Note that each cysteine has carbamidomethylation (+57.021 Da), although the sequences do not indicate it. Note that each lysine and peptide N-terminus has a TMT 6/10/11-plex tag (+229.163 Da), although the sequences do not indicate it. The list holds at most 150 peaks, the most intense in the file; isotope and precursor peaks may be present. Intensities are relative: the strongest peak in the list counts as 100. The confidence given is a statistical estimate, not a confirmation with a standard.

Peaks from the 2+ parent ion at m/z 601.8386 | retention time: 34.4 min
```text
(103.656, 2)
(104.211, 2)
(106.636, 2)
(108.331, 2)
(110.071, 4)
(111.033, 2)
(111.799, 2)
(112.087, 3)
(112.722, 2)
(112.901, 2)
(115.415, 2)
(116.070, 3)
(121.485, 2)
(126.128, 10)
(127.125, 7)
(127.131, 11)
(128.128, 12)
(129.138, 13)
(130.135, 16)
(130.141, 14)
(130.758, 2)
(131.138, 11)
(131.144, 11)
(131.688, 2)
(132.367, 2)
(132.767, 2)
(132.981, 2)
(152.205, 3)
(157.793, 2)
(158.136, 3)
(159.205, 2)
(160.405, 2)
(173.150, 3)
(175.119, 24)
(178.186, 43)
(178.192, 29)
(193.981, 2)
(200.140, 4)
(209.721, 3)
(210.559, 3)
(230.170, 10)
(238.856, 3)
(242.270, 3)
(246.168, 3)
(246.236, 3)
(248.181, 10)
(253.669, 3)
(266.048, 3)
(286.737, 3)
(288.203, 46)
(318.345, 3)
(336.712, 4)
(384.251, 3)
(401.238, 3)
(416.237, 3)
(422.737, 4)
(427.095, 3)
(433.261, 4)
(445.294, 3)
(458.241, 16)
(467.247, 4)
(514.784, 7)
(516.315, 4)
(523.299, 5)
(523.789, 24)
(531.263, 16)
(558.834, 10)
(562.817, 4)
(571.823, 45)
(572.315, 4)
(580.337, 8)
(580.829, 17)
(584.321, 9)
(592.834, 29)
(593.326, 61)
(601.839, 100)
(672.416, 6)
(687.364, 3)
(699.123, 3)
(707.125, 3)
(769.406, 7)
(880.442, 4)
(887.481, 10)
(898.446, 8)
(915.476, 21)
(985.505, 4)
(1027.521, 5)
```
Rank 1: EGDRVEIR - high
Modified residues: only the fixed ones
Formula: C47[13C]4H88N15[15N]O17
Calculated mass: 1201.6618 Da
Precursor mass error: +0.7 ppm
Share of listed intensity explained: 59%
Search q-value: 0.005
Organism: Homo sapiens
Order taken from the database: V5-E6
Annotated peaks: 112.087 -> immonium R-NH3 | 126.128 -> tag reporter | 127.125 -> tag reporter | 127.131 -> tag reporter | 128.128 -> tag reporter | 129.138 -> tag reporter | 130.135 -> tag reporter | 130.141 -> tag reporter | 131.138 -> tag reporter | 131.144 -> tag reporter | 175.119 -> y1 | 230.170 -> tag ion | 288.203 -> y2 | 336.712 -> y5 2+ | 416.237 -> b2 | 422.737 -> y7 2+ | 458.241 -> b6 2+ | 514.784 -> b7 2+ | 516.315 -> y4 | 531.263 -> b3 | 592.834 -> precursor-H2O 2+ | 593.326 -> precursor-NH3 2+ | 601.839 -> precursor 2+ | 672.416 -> y5 | 687.364 -> b4 | 769.406 -> b5-NH3 | 887.481 -> a6 | 898.446 -> b6-NH3 | 915.476 -> b6

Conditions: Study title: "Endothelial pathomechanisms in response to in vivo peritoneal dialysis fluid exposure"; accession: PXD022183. The sample was obtained from Homo sapiens. The digesting enzyme was trypsin. Fragment spectra were generated by HCD and measured on Q Exactive.